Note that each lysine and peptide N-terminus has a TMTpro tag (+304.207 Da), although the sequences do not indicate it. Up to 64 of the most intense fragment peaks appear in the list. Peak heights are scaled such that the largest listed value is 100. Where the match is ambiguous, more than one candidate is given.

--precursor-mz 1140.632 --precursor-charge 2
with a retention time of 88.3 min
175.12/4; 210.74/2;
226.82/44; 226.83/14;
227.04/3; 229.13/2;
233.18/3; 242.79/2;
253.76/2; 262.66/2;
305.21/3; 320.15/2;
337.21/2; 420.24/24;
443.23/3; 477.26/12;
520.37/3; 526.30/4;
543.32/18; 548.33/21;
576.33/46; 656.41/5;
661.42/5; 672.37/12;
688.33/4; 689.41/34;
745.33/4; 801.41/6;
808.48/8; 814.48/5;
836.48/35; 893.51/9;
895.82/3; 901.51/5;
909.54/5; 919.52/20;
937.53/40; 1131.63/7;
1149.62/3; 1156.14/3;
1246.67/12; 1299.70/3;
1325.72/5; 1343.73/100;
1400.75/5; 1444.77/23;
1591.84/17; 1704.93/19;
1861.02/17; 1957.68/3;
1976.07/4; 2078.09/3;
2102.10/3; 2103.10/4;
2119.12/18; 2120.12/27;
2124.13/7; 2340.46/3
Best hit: DGVLFTPPFTSSALPGITR
Confidence: 99%
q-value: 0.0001
Precursor neutral mass: 2279.249 Da
Explained peaks:
175.12/4 = y1+; 210.74/2 = none;
226.82/44 = none; 226.83/14 = none;
227.04/3 = none; 229.13/2 = none;
233.18/3 = none; 242.79/2 = none;
253.76/2 = none; 262.66/2 = none;
305.21/3 = cleaved tag; 320.15/2 = none;
337.21/2 = none; 420.24/24 = b1+;
443.23/3 = internal-FTPP; 477.26/12 = b2+;
520.37/3 = none; 526.30/4 = y5-NH3+;
543.32/18 = y5+; 548.33/21 = a3+;
576.33/46 = b3+; 656.41/5 = y6+;
661.42/5 = a4+; 672.37/12 = y13++;
688.33/4 = none; 689.41/34 = b4+;
745.33/4 = none; 801.41/6 = none;
808.48/8 = a5+; 814.48/5 = y8+;
836.48/35 = b5+; 893.51/9 = none;
895.82/3 = none; 901.51/5 = y9+;
909.54/5 = a6+; 919.52/20 = b6-H2O+;
937.53/40 = b6+; 1131.63/7 = b8+;
1149.62/3 = y11+; 1156.14/3 = none;
1246.67/12 = y12+; 1299.70/3 = none;
1325.72/5 = y13-H2O+; 1343.73/100 = y13+;
1400.75/5 = none; 1444.77/23 = y14+;
1591.84/17 = y15+; 1704.93/19 = y16+;
1861.02/17 = y18+; 1957.68/3 = none;
1976.07/4 = none; 2078.09/3 = none;
2102.10/3 = none; 2103.10/4 = none;
2119.12/18 = none; 2120.12/27 = none;
2124.13/7 = none; 2340.46/3 = none

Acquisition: Digestion enzyme: trypsin. Mass spectrometer: Orbitrap Fusion Lumos.